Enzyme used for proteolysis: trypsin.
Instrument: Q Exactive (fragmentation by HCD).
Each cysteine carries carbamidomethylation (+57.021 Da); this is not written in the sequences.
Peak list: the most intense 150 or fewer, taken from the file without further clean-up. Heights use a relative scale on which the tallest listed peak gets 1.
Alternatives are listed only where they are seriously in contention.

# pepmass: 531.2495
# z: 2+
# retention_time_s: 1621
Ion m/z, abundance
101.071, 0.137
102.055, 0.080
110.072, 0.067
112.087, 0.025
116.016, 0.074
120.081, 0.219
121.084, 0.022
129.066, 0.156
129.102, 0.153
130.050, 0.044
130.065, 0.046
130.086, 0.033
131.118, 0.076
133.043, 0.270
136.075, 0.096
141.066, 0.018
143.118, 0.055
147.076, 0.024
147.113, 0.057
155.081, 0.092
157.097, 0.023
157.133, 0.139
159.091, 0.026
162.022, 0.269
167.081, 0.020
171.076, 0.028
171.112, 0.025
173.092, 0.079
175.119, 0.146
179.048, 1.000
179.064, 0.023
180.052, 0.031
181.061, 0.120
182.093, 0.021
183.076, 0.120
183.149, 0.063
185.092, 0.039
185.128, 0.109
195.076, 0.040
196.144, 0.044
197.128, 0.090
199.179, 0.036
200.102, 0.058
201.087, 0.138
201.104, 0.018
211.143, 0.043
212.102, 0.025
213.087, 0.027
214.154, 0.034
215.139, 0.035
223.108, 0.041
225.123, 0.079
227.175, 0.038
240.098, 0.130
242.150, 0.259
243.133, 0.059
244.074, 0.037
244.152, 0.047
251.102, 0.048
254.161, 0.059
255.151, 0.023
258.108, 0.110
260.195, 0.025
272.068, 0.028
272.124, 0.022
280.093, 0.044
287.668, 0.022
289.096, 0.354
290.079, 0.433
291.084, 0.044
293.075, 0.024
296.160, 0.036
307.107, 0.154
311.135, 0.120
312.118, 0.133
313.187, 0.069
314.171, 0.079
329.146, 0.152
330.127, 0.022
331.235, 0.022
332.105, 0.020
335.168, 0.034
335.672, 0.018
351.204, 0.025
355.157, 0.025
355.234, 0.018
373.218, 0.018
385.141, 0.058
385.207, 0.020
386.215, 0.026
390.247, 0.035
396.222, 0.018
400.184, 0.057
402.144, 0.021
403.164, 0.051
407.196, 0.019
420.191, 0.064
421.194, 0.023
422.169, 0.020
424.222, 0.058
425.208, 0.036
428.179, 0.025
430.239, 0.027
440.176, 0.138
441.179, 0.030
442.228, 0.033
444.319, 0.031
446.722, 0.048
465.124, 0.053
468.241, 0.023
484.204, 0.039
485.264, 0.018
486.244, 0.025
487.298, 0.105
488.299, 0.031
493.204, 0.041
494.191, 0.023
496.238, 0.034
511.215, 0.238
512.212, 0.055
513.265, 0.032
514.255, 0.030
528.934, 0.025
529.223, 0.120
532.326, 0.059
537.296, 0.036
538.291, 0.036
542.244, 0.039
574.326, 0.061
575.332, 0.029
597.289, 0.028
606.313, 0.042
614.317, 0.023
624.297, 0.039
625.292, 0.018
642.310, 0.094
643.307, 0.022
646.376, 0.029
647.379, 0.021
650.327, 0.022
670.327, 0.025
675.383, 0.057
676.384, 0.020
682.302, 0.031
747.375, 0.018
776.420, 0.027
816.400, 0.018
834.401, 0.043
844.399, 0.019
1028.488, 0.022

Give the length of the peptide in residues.
Number of residues: 9.

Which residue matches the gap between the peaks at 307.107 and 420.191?
The difference is 113.084, which corresponds to leucine or isoleucine (L/I), residue mass 113.084.

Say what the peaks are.
- y1, 179.048
- y2-NH3, 290.079
- y2-H2O, 289.096
- Imm-C(cam), 133.043
- b5-H2O, 511.215
- y2, 307.107
- internal AEQ, 329.146
- b2, 201.087
- b4-H2O, 440.176
- Imm-Q, 101.071
- b3-H2O, 312.118
- b2-H2O, 183.076
- b5, 529.223
- internal AEQ-H2O, 311.135
- b6, 642.310
- a1, 102.055
- a2, 173.092
- internal QAL, 313.187
- y3, 420.191
- internal AEQA, 400.184
- y3-NH3, 403.164
- y2-NH3 isotope, 291.084
- b6-H2O, 624.297
- internal EQAL, 442.228
- y1 isotope, 180.052
- b4-H2O isotope, 441.179
- a6, 614.317
- y3 isotope, 421.194
- b3, 330.127
- b6 isotope, 643.307
- internal LLQ, 355.234

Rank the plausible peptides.
EAEQALLQC [98%]